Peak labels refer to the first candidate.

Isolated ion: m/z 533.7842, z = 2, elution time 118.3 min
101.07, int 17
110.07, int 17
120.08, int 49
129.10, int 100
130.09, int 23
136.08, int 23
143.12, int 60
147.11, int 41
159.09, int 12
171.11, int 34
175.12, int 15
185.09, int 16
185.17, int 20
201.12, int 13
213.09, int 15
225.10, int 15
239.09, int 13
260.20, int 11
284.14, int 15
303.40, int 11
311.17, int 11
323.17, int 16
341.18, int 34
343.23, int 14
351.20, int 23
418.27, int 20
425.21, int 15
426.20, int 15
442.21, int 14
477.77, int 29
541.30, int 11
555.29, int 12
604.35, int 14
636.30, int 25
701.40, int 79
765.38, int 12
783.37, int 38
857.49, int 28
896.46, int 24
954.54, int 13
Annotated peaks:
  147.11 y1+
  636.30 y6+
  783.37 y7+
  896.46 y8+
  171.11 b2+
  129.10 y1-H2O+
  130.09 y1-NH3+
  143.12 a2+
  120.08 F immonium
Best match: AVIFCLSADK - 0.85
Molecular formula: C48H79N11O14S; Theoretical neutral mass: 1065.5529 Da; Error: +0.9 ppm; Explained intensity: 41%; Protein's organism: Homo sapiens; Neutral mass: 1065.554 Da

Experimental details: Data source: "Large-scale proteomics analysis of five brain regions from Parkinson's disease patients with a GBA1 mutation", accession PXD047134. organism=Homo sapiens. Sample conditions: material: brain tissue; clinical group: idiopathic Parkinson's disease. Protease used: trypsin. Which instrument and fragmentation? Q Exactive HF and HCD.